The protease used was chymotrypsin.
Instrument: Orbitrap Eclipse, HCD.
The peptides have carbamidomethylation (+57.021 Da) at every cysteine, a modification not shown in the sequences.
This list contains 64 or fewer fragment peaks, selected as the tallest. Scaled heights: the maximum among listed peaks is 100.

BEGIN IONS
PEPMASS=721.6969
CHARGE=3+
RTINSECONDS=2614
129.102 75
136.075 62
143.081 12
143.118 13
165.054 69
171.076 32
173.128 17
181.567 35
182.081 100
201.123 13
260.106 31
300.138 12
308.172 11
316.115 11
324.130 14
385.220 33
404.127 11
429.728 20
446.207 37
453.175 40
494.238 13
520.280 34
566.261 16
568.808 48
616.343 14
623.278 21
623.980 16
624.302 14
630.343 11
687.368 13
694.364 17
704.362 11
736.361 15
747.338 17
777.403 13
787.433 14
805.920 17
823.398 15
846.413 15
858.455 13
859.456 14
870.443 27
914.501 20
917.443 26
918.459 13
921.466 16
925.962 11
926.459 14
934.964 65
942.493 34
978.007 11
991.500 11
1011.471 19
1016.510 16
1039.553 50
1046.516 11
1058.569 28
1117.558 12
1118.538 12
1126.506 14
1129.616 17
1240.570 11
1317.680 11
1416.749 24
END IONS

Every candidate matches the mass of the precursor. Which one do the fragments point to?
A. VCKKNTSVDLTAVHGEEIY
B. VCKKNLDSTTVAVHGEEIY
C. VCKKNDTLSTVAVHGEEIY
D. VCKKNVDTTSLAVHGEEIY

Choice B, VCKKNLDSTTVAVHGEEIY. Matched b and y fragment ions: 13 for A, 18 for B, 16 for C and 15 for D.

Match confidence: almost certain, 99%
Matched peaks:
- 182.081: y1
- 747.338: y6
- 846.413: y7
- 917.443: y8
- 1016.510: y9
- 1117.558: y10
- 260.106: b2
- 630.343: b5
- 858.455: b7
- 429.728: b7 2+
- 1046.516: b9
- 1317.680: b12
- 1416.749: b13
- 777.403: b14 2+
- 805.920: b15 2+
- 870.443: b16 2+
- 934.964: b17 2+
- 991.500: b18 2+
- 925.962: b17-H2O 2+
- 926.459: b17-NH3 2+
- 308.172: internal AVH
- 316.115: internal GEE
- 324.130: internal HGE
- 453.175: internal HGEE
- 136.075: Y immonium
- 859.456: b7 iso1